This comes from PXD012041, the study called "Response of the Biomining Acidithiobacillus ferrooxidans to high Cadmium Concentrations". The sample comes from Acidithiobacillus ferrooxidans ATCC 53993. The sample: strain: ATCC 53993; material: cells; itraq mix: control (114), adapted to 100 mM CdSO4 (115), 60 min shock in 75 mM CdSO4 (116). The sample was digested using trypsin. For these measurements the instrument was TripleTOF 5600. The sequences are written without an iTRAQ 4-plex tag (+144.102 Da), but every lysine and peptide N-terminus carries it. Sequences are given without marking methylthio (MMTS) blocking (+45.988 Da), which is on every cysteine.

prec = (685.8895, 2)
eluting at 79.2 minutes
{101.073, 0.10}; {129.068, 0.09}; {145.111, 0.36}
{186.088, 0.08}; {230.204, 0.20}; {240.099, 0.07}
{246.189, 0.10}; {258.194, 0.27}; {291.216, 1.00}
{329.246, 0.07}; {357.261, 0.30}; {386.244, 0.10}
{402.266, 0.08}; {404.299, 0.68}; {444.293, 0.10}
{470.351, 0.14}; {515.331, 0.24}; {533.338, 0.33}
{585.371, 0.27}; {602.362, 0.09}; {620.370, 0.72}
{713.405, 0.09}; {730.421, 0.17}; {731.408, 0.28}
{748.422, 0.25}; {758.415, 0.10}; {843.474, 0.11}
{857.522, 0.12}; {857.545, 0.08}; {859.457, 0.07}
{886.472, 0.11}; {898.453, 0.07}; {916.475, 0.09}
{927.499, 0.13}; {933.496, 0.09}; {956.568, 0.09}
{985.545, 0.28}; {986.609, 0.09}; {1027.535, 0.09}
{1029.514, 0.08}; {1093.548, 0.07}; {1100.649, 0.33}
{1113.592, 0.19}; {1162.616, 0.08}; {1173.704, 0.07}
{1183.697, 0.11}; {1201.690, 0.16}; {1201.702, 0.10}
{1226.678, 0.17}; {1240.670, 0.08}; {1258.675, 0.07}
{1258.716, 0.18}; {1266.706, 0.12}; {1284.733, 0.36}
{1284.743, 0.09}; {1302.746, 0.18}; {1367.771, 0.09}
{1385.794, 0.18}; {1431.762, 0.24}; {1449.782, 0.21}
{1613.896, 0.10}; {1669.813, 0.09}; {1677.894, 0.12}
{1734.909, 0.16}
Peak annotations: 444.293 is y4; 758.415 is y7 +AQD; 886.472 is y8 +Q; 985.545 is y9 +V; 1113.592 is y10 +Q; 258.194 is b1 +I; 927.499 is b7; 145.111 is whole tag
Peptide: IQVQAQDVLGR
Posterior probability: 90%
Calculated mass: 1369.7799 Da
Error: -11.3 ppm
Explained intensity: 14%
Bonds covered: 5 of 10